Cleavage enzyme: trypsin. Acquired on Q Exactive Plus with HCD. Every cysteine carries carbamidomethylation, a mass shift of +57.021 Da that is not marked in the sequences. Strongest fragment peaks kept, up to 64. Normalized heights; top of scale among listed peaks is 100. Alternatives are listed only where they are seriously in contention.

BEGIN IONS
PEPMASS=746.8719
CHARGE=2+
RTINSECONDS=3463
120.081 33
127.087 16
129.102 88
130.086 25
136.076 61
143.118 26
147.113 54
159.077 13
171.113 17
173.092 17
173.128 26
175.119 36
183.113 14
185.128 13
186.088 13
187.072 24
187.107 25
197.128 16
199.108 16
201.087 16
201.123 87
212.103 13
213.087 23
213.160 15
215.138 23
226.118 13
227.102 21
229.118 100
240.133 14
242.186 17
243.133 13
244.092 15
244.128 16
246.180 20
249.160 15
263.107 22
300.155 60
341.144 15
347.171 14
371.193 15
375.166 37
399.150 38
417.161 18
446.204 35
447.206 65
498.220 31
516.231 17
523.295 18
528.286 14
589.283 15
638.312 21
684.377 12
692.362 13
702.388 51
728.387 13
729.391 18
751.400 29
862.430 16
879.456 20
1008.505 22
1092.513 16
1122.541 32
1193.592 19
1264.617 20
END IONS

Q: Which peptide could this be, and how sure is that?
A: VEAANEQLDNYVK
How sure: 0.99
Other possibilities: -

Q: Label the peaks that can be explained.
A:
229.118 b2
129.102 y1-18
201.123 a2
136.076 imm Y
300.155 b3
147.113 y1
1122.541 y9
751.400 y6
130.086 y1-17
1008.505 y8
638.312 y5
1264.617 y11
246.180 y2
879.456 y7
862.430 y7-17
371.193 b4

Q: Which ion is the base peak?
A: m/z 229.118 is due to b2, that is, the first 2 residues (VE), charge 1+.